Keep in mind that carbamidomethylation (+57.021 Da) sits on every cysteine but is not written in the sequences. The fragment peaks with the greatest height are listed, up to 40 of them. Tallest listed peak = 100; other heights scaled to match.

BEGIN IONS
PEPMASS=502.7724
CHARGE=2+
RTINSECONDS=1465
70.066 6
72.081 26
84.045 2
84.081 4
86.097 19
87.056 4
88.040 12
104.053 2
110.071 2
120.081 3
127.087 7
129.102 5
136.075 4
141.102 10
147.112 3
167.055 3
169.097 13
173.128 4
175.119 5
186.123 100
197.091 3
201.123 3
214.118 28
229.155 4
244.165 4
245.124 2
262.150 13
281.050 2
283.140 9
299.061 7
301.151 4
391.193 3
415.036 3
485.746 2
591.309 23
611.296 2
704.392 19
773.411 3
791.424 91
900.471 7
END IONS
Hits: {"NVSLSLESR": "high, 99%"}
Mods: none
Formula: C41H73N13O16
Matched intensity: 78%
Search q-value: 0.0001
Taxon: Nezara viridula
Observed mass: 1003.530 Da
Fragment matches: {"72.081": "V immonium", "84.045": "E-H2O immonium", "86.097": "L/I immonium", "87.056": "a1+", "173.128": "SL-CO internal", "175.119": "y1+", "186.123": "a2+", "197.091": "b2-NH3+", "201.123": "SL internal", "214.118": "b2+", "245.124": "y2-NH3+", "262.150": "y2+", "283.140": "b3-H2O+", "301.151": "b3+", "391.193": "y3+", "591.309": "y5+", "704.392": "y6+", "773.411": "y7-H2O+", "791.424": "y7+"}

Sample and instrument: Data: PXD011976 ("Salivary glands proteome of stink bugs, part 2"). Sample organism: Nezara viridula. Sample conditions: material: salivary glands; sex and stage: mature female; extract: soluble protein extract, trypsin digest. The proteins had been digested by trypsin. The experiment used Q Exactive Plus as its mass spectrometer.